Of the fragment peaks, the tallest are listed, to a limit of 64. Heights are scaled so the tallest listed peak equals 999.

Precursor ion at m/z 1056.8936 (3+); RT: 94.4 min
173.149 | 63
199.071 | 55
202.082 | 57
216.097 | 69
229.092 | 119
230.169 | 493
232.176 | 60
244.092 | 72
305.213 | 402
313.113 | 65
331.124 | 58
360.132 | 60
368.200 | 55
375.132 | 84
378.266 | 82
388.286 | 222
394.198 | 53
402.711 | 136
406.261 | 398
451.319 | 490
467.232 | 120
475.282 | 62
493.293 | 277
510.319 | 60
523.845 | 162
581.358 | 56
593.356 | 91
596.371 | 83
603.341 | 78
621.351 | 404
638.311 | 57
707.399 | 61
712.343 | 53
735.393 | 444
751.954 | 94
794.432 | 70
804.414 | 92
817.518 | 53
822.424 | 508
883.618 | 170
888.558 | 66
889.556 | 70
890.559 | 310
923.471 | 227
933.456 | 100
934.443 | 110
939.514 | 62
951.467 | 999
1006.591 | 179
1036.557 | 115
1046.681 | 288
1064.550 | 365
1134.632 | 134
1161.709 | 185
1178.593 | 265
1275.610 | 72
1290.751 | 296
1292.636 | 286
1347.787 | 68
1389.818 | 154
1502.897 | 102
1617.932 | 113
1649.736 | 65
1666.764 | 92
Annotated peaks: b6 at 951.467, b5 at 822.424, y1 at 451.319, b4 at 735.393, b3 at 621.351, tag ion at 305.213, b1 at 406.261, b7 at 1064.550, y5 at 1290.751, y3 at 1046.681, b9 at 1292.636, b2 at 493.293, b8 at 1178.593, a6 at 923.471, y4 at 1161.709, y2 at 883.618, y3^2 at 523.845, y6 at 1389.818, int NN at 229.092, a7 at 1036.557, y8 at 1617.932, b6-17 at 934.443, y7 at 1502.897, b6-18 at 933.456, y7^2 at 751.954, b12 at 1666.764, b5-18 at 804.414, a3 at 593.356, int MQD at 375.132, int YK[+304.2071] at 596.371, a1 at 378.266, b3-18 at 603.341, int QD at 244.092, b9-17 at 1275.610, a5 at 794.432, int SQ at 216.097, int NSE-18 at 313.113, b12-17 at 1649.736, b2-18 at 475.282, a4 at 707.399, int NNM at 360.132, int NSE at 331.124, int NS at 202.082, y4^2 at 581.358
Top hit: [+304.2071]-TSQNSELNNMQDLVEDYK[+304.2071]K[+304.2071]
Confidence in the match: confident
Elemental formula: C117[13C]21H225N29[15N]6O46S
Precursor error: -0.0 ppm
Protein: Keratin, type II cytoskeletal 2 epidermal (KRT2, P35908)
Observed mass: 3167.659 Da

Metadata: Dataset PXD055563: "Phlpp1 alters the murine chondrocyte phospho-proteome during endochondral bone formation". Sample from Mus musculus. Recorded for this sample: material: chondrocytes; extract: total protein (unenriched); fraction: 11. The digestion used trypsin. The instrument in this experiment was Orbitrap Fusion Lumos.